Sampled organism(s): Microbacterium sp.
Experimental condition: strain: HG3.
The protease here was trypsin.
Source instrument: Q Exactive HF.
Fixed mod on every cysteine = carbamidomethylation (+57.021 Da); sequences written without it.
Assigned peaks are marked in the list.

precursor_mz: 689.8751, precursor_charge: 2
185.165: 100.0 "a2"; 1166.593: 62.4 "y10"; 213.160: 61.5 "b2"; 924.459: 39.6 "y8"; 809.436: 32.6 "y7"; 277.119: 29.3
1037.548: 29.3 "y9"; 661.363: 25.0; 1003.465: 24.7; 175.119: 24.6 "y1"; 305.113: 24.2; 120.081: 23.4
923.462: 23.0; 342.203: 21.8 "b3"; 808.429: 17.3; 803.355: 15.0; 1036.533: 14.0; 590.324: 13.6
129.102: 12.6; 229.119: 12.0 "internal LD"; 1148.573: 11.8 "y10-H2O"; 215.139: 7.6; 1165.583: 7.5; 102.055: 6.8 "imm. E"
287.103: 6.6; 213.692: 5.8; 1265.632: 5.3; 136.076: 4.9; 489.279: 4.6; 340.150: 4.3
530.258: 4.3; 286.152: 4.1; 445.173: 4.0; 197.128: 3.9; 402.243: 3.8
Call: VLELDLAQNAHR (confidence 90%)
Modified residues: none | Chemical formula: C59H99N19O19 | Monoisotopic mass: 1377.7365 Da | Precursor mass error: -0.6 ppm | Bond coverage: 5 of 11 | Order not shown by the fragments: V1-L2, L6-H11
Apparently also in the isolation window: IVELDFATSVQR (2+, m/z 689.37): 402.24 = y3 | 489.28 = y4 | 590.32 = y5 | 661.36 = y6 | 808.43 = y7 | 923.46 = y8 | 1165.58 = y10